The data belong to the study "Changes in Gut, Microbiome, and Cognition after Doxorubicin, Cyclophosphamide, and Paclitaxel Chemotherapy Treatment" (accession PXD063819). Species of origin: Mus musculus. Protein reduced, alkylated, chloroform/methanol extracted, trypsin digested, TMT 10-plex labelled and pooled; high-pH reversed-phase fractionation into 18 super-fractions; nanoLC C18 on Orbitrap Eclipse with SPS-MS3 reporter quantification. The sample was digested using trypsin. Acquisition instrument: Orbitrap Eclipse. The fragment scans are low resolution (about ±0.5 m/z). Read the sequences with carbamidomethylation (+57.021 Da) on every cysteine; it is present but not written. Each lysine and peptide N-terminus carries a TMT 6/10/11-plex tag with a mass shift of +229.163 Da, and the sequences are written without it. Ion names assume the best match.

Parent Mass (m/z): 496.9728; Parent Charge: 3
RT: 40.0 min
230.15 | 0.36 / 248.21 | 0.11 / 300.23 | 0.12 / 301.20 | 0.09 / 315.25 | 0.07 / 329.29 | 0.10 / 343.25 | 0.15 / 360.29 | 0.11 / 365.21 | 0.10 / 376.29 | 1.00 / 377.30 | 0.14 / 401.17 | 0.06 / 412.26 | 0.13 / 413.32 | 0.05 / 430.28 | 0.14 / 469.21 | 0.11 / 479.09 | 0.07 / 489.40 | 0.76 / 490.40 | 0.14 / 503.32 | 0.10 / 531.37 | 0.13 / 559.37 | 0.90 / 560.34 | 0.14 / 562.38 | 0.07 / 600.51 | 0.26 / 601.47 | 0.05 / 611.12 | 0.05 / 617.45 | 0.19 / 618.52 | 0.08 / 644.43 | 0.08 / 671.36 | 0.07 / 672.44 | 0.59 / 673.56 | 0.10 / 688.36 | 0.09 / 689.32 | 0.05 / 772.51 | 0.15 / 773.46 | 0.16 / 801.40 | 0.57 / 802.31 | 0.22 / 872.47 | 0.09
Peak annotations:
y1	376.29
b3	559.37
y2	489.40
b4	672.44
b5	801.40
y3-NH3	600.51
b5 isotope	802.31
y3	617.45
b3 isotope	560.34
b2	430.28
y2 isotope	490.40
y1 isotope	377.30
a3	531.37
b2-H2O	412.26
b4 isotope	673.56
b1	329.29
y4	688.36
b6	872.47
y3 isotope	618.52
y4-NH3	671.36
b5^2	401.17
y3-NH3 isotope	601.47
y4 isotope	689.32
Assignment: VTELEAQLK
Reliability: very strong
Mods: only the fixed ones; Theoretical neutral mass: 1487.8965 Da; Precursor mass error: +0.1 ppm; Share of listed intensity explained: 75%; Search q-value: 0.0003; Measured neutral mass: 1487.897 Da; Order not fixed by the main ion series: none